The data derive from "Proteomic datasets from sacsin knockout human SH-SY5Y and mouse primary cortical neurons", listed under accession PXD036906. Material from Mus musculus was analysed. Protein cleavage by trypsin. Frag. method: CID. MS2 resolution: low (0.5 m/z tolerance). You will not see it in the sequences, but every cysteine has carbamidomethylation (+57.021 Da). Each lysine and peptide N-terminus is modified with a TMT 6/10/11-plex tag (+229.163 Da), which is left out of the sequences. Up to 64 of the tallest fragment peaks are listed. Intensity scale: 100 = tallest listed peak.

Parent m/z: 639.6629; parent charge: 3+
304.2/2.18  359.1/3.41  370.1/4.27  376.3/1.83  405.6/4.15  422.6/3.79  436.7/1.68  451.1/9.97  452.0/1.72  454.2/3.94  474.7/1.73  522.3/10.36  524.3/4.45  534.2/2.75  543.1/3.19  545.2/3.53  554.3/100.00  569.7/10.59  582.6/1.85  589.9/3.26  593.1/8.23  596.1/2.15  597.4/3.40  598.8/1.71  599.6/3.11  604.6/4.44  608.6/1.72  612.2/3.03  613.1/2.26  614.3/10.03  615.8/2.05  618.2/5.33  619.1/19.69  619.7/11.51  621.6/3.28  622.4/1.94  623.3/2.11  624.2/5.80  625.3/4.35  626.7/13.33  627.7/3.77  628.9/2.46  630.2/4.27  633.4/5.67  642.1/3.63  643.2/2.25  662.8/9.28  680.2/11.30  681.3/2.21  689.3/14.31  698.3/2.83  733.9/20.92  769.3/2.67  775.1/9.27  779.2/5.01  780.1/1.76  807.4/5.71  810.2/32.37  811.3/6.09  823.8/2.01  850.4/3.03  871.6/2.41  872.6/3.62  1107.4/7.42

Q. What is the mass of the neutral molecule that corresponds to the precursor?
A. Take the m/z, subtract 1.00728, multiply what remains by 3, and you get 1915.967 Da.

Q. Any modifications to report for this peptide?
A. No.

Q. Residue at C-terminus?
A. Arginine, i.e. R.

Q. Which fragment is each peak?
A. y(2) 304.2; y(3) 451.1; y(4) 522.3; y(5) 593.1; y(6) 680.2; y(7) 779.2; y(8) 850.4; y(10) 1107.4; y(10)^2 554.3; y(11)^2 589.9; b(1) 359.1; b(3) 543.1; b(6) 810.2; b(8)^2 534.2; b(9)^2 569.7; b(10)^2 619.1; b(11)^2 662.8; b(12)^2 698.3; b(13)^2 733.9; b(14)^2 807.4; b(4)-H2O 624.2; b(12)-H2O^2 689.3; a(4) 614.3; y(3) isotope 452.0; y(6) isotope 681.3; y(7) isotope 780.1; b(6) isotope 811.3

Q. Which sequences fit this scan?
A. EPSVPAPCAVSAAFER
Confidence: 0.99

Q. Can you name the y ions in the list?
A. y2, y3, y4, y5, y6, y7, y8, y10 and y11.

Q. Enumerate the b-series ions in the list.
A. b1, b3, b6, b8, b9, b10, b11, b12, b13 and b14.

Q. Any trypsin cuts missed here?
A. None were missed.